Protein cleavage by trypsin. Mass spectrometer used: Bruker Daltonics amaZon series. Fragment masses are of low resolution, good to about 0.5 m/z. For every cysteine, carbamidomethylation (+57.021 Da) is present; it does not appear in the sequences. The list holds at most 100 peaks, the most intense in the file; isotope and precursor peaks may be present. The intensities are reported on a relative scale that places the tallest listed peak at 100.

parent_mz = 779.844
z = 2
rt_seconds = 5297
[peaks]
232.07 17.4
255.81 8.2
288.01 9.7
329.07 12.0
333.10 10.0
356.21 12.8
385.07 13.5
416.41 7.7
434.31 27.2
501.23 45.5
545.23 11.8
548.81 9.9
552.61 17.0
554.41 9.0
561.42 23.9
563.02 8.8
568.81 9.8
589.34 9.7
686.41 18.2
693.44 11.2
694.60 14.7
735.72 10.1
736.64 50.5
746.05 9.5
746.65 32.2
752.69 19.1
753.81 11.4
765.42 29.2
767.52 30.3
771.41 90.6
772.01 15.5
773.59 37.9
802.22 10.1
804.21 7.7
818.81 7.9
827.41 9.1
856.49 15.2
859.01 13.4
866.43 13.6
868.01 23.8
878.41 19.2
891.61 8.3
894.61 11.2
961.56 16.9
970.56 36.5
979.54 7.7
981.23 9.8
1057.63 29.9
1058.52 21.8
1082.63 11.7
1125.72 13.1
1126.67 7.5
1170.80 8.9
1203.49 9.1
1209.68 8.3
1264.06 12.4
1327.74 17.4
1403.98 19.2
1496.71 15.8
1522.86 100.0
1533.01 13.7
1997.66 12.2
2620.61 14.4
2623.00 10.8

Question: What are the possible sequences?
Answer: SDVSLSNYMQTTGR (very strong)

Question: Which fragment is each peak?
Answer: y2 (232.07), y3 (333.10), y4-18 (416.41), y4 (434.31), a6 (561.42), b6 (589.34), b7-17 (686.41), y6 (693.44), y13(2+) (736.64), y7 (856.49), b8 (866.43), y8 (970.56), b9-18 (979.54), y9 (1057.63), y9 isotope (1058.52), b10 (1125.72), b10 isotope (1126.67), y10 (1170.80), b11-17 (1209.68), b12 (1327.74)

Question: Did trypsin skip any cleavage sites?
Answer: None were missed.

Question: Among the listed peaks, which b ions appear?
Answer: b6, b8, b10 and b12.

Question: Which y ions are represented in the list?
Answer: y2, y3, y4, y6, y7, y8, y9, y10 and y13.

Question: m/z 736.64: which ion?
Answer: What appears at m/z 736.64 is y13(2+), namely the last 13 residues (DVSLSNYMQTTGR), charge 2+.